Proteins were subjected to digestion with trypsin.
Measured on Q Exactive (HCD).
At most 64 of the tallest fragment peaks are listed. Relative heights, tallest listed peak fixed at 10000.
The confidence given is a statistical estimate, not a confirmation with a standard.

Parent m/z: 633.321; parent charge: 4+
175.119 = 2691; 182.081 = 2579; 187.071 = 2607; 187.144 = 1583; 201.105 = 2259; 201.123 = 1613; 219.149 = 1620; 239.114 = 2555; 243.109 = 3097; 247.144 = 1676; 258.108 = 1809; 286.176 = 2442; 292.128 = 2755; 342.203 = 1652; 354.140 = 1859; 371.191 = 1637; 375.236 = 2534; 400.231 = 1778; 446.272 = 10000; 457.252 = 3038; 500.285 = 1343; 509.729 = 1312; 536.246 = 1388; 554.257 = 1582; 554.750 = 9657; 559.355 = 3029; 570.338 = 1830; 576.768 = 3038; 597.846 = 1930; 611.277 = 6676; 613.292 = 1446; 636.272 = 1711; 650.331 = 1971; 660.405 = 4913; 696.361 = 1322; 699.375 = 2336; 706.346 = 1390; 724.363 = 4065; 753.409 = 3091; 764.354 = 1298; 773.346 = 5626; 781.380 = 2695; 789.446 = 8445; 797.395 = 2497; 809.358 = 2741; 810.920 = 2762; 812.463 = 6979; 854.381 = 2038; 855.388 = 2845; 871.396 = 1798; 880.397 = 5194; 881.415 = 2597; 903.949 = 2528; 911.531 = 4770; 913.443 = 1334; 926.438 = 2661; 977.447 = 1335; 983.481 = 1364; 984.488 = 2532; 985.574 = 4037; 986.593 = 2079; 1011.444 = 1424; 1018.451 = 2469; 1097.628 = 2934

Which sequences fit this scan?
THDSIGLGEDGPTHQPVETIASLR
Reliability: 99%

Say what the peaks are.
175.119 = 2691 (y1); 182.081 = 2579 (none); 187.071 = 2607 (internal GE); 187.144 = 1583 (none); 201.105 = 2259 (none); 201.123 = 1613 (internal SI); 219.149 = 1620 (none); 239.114 = 2555 (b2); 243.109 = 3097 (none); 247.144 = 1676 (none); 258.108 = 1809 (none); 286.176 = 2442 (internal TIA); 292.128 = 2755 (none); 342.203 = 1652 (none); 354.140 = 1859 (b3); 371.191 = 1637 (none); 375.236 = 2534 (y3); 400.231 = 1778 (none); 446.272 = 10000 (y4); 457.252 = 3038 (none); 500.285 = 1343 (none); 509.729 = 1312 (none); 536.246 = 1388 (b5-H2O); 554.257 = 1582 (b5); 554.750 = 9657 (none); 559.355 = 3029 (y5); 570.338 = 1830 (none); 576.768 = 3038 (none); 597.846 = 1930 (none); 611.277 = 6676 (b6); 613.292 = 1446 (none); 636.272 = 1711 (none); 650.331 = 1971 (none); 660.405 = 4913 (y6); 696.361 = 1322 (none); 699.375 = 2336 (none); 706.346 = 1390 (b7-H2O); 724.363 = 4065 (b7); 753.409 = 3091 (y14++); 764.354 = 1298 (none); 773.346 = 5626 (b15++); 781.380 = 2695 (b8); 789.446 = 8445 (y7); 797.395 = 2497 (none); 809.358 = 2741 (none); 810.920 = 2762 (y15++); 812.463 = 6979 (none); 854.381 = 2038 (none); 855.388 = 2845 (none); 871.396 = 1798 (none); 880.397 = 5194 (none); 881.415 = 2597 (none); 903.949 = 2528 (y17++); 911.531 = 4770 (none); 913.443 = 1334 (none); 926.438 = 2661 (none); 977.447 = 1335 (b19-H2O++); 983.481 = 1364 (none); 984.488 = 2532 (none); 985.574 = 4037 (y9); 986.593 = 2079 (none); 1011.444 = 1424 (none); 1018.451 = 2469 (none); 1097.628 = 2934 (none)

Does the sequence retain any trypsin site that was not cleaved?
Missed sites: 0.

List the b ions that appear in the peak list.
b2, b3, b5, b6, b7, b8 and b15.

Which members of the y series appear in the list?
y1, y3, y4, y5, y6, y7, y9, y14, y15 and y17.